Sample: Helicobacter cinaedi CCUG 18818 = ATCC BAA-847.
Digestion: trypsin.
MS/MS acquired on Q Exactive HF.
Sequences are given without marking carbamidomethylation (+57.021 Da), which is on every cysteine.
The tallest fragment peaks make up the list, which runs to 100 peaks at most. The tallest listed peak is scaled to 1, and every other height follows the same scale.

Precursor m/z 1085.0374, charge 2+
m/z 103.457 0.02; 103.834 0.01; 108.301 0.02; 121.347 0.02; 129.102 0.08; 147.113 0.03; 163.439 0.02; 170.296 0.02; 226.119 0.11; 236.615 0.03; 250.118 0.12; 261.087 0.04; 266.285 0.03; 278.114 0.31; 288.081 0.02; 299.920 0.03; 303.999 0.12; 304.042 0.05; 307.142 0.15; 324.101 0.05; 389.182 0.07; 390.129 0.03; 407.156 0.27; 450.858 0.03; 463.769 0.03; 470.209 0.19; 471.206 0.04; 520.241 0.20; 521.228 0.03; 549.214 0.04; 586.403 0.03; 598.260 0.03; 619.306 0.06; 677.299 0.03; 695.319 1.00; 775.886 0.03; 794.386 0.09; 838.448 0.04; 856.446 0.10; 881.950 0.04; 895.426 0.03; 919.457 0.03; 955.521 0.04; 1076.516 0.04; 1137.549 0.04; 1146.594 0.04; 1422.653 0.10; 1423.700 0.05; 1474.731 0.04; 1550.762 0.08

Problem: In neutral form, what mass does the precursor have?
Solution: Mass (neutral) 2168.060 Da, computed as (m/z − 1.00728) × 2.

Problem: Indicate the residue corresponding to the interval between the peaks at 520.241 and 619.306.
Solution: A difference of 99.065 is observed; it matches valine (V), residue mass 99.068.

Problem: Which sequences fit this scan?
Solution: NYELVKGDINQTVPQYCK (almost certain)

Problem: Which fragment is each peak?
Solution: y1-H2O = 129.10; y1 = 147.11; internal PQ = 226.12; a2 = 250.12; b2-NH3 = 261.09; b2 = 278.11; y2 = 307.14; internal YC = 324.10; internal PQY = 389.18; b3-NH3 = 390.13; b3 = 407.16; y3 = 470.21; b4 = 520.24; internal PQYC = 549.21; y4 = 598.26; b5 = 619.31; y5 = 695.32; y13++ = 775.89; y6 = 794.39; y15++ = 881.95; y7 = 895.43; b8 = 919.46; prec-NH3++ = 1076.52; y9 = 1137.55; b10 = 1146.59; y12 = 1422.65; b13 = 1474.73; y13 = 1550.76

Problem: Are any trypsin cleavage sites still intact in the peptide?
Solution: 1, namely after K6.